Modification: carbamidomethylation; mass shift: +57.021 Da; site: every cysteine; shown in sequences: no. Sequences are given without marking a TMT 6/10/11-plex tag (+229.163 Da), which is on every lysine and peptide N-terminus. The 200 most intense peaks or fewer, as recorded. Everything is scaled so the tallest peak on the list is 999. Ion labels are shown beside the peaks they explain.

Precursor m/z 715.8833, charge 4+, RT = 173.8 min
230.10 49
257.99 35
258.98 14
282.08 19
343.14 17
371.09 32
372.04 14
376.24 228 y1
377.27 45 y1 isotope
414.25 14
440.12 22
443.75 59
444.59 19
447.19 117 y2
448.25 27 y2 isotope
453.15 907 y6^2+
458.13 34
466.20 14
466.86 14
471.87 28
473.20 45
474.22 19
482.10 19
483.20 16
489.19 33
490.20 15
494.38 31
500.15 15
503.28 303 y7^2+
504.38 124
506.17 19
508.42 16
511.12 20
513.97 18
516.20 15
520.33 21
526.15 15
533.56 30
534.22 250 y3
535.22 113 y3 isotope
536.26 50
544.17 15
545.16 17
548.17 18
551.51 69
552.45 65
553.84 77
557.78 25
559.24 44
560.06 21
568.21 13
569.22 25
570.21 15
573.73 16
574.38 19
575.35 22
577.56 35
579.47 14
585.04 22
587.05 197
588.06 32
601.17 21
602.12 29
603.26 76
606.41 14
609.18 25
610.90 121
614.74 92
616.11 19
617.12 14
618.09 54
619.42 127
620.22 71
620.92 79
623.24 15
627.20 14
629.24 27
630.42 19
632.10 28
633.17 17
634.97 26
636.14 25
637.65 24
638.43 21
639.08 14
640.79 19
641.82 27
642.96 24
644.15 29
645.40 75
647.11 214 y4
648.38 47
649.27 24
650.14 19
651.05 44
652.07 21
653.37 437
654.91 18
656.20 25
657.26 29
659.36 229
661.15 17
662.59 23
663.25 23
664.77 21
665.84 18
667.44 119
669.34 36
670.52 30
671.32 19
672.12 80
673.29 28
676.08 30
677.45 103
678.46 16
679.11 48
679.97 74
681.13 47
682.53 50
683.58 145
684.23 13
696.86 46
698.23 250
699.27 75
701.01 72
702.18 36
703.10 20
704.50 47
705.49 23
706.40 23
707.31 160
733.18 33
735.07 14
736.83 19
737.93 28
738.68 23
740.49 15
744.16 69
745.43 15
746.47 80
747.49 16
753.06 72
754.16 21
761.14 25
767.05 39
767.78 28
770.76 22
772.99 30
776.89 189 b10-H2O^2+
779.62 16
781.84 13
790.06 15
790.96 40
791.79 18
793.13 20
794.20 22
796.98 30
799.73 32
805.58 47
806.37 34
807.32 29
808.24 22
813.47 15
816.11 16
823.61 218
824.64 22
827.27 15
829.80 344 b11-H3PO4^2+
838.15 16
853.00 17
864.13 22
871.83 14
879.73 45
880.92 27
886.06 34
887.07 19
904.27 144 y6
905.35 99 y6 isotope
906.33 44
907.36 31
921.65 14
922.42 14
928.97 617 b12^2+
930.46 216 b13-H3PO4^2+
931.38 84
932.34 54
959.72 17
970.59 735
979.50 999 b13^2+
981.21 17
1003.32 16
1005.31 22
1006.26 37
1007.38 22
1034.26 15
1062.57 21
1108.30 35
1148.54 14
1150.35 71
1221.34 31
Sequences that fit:
1) GKFPDVPGFS(+79.97)WVTPCISAK: 90%
2) GKFPDVPGFSWVT(+79.97)PCISAK: 10%
Positional isomers that this scan does not fully resolve.
Modifications: phosphorylation on S10; Bonds covered: 6 of 18; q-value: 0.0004; Taxon: Mus musculus; Residues whose order the peaks leave open: G1-V12, P14-C15

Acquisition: Taxon: Mus musculus. Recorded for this sample: strain: Collaborative Cross strains (mixed in multiplex); material: liver; treatment: fasted 6 hours; extract: Fe-NTA phosphopeptide enrichment; multiplexed samples: male and female mice of 58 Collaborative Cross strains plus pooled reference. Protein cleavage by trypsin. Fragmentation type: CID. MS2 resolution: low (0.5 m/z tolerance).